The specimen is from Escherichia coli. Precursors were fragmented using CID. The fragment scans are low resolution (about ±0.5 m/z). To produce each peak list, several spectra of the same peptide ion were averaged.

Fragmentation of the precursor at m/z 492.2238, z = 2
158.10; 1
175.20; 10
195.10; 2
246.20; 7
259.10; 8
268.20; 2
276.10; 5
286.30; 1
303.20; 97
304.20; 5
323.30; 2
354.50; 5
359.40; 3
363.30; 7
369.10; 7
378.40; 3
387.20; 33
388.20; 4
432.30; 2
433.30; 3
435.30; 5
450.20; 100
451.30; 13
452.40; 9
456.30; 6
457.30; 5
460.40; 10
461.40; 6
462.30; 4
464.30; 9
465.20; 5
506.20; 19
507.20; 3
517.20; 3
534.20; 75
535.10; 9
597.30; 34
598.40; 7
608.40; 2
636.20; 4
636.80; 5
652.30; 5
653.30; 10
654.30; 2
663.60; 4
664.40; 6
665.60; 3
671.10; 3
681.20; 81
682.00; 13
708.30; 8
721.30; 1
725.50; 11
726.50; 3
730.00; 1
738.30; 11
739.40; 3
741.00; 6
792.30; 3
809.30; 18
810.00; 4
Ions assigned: 175.20 is y1, 246.20 is y2, 303.20 is y3, 450.20 is y4, 597.30 is y5, 725.50 is y6, 259.10 is b2, 387.20 is b3, 534.20 is b4, 681.20 is b5, 738.30 is b6, 809.30 is b7, 158.10 is y1-NH3, 433.30 is y4-NH3, 369.10 is b3-H2O, 517.20 is b4-NH3, 721.30 is b6-NH3, 792.30 is b7-NH3, 506.20 is a4, 653.30 is a5, 388.20 is b3 isotope, 451.30 is y4 isotope, 535.10 is b4 isotope, 598.40 is y5 isotope, 726.50 is y6 isotope, 739.40 is b6 isotope
Top candidate: Q[Gln->pyro-Glu]M[Oxidation]QFFGAR
P(correct): 99%
Molecular formula: C44H62N12O12S | Theoretical neutral mass: 982.4331 Da